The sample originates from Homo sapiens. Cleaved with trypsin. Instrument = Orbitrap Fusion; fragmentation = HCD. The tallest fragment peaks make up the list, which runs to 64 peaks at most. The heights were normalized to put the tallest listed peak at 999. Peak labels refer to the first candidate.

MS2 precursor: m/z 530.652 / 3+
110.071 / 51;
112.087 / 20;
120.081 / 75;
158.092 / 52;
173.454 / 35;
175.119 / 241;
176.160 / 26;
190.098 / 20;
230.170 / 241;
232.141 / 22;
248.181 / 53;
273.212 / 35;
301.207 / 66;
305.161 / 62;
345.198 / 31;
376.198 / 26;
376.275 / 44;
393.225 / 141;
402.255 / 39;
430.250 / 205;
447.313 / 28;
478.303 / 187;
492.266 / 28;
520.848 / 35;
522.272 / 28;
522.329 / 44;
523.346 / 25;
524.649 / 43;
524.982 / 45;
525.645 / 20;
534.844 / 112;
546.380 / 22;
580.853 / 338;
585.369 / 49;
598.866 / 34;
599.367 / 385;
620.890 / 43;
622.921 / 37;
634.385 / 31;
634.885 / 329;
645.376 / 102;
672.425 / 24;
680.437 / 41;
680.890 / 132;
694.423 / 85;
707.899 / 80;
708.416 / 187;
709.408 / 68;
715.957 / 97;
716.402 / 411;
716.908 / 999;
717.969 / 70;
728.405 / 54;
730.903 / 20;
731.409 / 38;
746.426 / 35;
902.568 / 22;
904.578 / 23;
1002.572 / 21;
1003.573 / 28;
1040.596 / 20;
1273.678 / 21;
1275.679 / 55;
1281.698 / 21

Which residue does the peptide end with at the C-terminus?
Arginine [R].

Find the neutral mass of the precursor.
1588.934 Da [(m/z − 1.00728) × 3].

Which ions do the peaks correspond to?
175.119 -> y1 +R, 393.225 -> y3 +AF, 522.272 -> y4 +E, 580.853 -> y8^2, 645.376 -> y9^2 +E, 301.207 -> b1 +[TMT6plex]-A, 430.250 -> b2 +E, 478.303 -> b5^2 +PAK[TMT6plex], 534.844 -> b6^2 +I, 599.367 -> b7^2 +E, 634.885 -> b8^2 +A, 708.416 -> b9^2 +F, 158.092 -> y1-NH3, 305.161 -> y2-NH3, 376.198 -> y3-NH3, 273.212 -> a1, 402.255 -> a2, 524.649 -> prec-H2O^3, 524.982 -> prec-NH3^3, 112.087 -> imm. R-NH3, 120.081 -> imm. F, 230.170 -> cleaved tag

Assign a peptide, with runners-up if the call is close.
[TMT6plex]-AEPAK[TMT6plex]IEAFR (0.99)

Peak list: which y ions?
y1, y3, y4, y8 and y9.

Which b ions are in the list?
b1, b2, b5, b6, b7, b8 and b9.

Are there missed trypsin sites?
The sequence shows 1: after K5.

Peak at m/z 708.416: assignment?
m/z: 708.416 | Ion: b9^2 | Description: the first 9 residues (AEPAKIEAF), charge 2+